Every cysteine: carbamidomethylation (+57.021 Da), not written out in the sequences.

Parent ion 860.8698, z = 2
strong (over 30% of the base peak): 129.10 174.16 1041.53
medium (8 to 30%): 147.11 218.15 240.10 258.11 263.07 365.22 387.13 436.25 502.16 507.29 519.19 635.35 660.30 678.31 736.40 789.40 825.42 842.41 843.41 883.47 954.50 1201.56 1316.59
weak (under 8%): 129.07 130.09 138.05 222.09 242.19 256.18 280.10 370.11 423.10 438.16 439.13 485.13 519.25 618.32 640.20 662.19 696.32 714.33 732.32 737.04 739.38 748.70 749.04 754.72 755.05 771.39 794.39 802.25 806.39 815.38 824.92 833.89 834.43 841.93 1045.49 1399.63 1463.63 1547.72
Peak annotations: 129.10 [y1-H2O], 1041.53 [y10], 736.40 [y7], 883.47 [y8], 502.16 [b4-H2O], 954.50 [y9], 387.13 [b3-H2O], 1316.59 [y12], 365.22 [y3], 436.25 [y4], 1201.56 [y11], 218.15 [y2], 507.29 [y5], 263.07 [int(M(ox)D)], 147.11 [y1], 240.10 [b2-H2O], 635.35 [y6], 258.11 [b2], 1463.63 [y13], 662.19 [b5-H2O], 732.32 [y13²⁺], 423.10 [int(M(ox)DC)], 1399.63 [y13-CH4SO], 618.32 [y6-NH3], 130.09 [y1-NH3]
Peptide call: EQM(ox)DCSAFTQAAFAK
Match probability: 99%
PTMs: oxidation on M3
Chemical formula: C72H109N19O26S2
Monoisotopic mass: 1719.7233 Da
Precursor mass error: +1.0 ppm
Precursor neutral mass: 1719.725 Da
Order not shown by the fragments: E1-Q2

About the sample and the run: EVs from cells on MRS agar by differential centrifugation; 20 µg protein in SDS Tris buffer, sonicated, TCA precipitated, Trypsin/Lys-C digested; nanoLC (UltiMate 3000) with Q Exactive HF, data-dependent MS/MS. Digestion protease: trypsin. MS/MS acquired on Q Exactive HF.